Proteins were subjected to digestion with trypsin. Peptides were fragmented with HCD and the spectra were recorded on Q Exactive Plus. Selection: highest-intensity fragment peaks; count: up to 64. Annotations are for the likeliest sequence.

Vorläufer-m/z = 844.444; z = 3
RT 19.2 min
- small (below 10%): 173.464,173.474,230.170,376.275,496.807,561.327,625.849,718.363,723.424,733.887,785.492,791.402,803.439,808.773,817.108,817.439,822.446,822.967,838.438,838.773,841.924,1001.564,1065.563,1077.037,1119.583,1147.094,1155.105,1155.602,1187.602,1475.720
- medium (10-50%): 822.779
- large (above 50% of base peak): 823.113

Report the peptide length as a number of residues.
It has 15 residues.

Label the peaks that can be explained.
cleaved tag (230.170), y1 (376.275), y6^2 (496.807), y7^2 (561.327), y8^2 (625.849), y4 (723.424), y10^2 (733.887), b3-64 (785.492), y11^2 (791.402), parent-64^3 (823.113), parent-18^3 (838.438), parent-17^3 (838.773), y12^2 (841.924), b5-64 (1001.564), b5 (1065.563), b9-64 (1475.720)

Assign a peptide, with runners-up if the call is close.
(tmt)-M(ox)K(tmt)DTDSEEEIREAFK(tmt) - high

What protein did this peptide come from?
Calmodulin (CTHT_0067840, G0SGW8, Chaetomium thermophilum), residues 77 to 91.

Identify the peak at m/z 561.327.
That's y7^2 at m/z 561.327, in other words the last 7 residues (EIREAFK), charge 2+.